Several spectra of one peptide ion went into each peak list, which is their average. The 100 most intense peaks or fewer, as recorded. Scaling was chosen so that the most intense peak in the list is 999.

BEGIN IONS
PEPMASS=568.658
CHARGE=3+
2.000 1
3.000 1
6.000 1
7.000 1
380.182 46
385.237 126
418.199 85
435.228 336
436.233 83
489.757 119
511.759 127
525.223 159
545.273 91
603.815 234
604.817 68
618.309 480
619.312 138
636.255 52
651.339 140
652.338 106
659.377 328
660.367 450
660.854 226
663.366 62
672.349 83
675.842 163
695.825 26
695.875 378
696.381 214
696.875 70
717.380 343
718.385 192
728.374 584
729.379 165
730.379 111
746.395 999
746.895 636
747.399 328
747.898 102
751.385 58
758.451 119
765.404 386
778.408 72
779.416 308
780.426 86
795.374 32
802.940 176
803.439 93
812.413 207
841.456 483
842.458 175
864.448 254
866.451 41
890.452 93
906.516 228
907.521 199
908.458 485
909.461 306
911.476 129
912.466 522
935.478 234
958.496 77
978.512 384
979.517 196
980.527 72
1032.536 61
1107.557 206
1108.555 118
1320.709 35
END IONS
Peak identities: 435.23 y3 +PYR; 728.37 y6 +GHV; 841.46 y7 +L; 978.51 y8 +H; 489.76 y8++; 1107.56 y9 +E; 603.82 y10++ +V; 695.88 y12++ +AL; 746.40 y13++ +T; 802.94 y14++ +I; 385.24 b4; 418.20 y3-NH3; 545.27 y9-H2O++; 380.18 int. EHL; 436.23 y3 13C; 696.38 y12++ 13C; 696.88 y12++ 13C2; 729.38 y6 13C; 730.38 y6 13C2; 746.90 y13++ 13C; 747.40 y13++ 13C2; 747.90 y13++ 13C3; 803.44 y14++ 13C; 842.46 y7 13C; 979.52 y8 13C; 980.53 y8 13C2; 1108.56 y9 13C
Best hit: VITALVEHLGHVPYR
Confidence: 0.99
PTMs: none | Calculated mass: 1702.9519 Da | Intensity explained: 48% | Bond coverage: 10 of 14

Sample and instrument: Species: Zea mays. Fragmentation used: CID.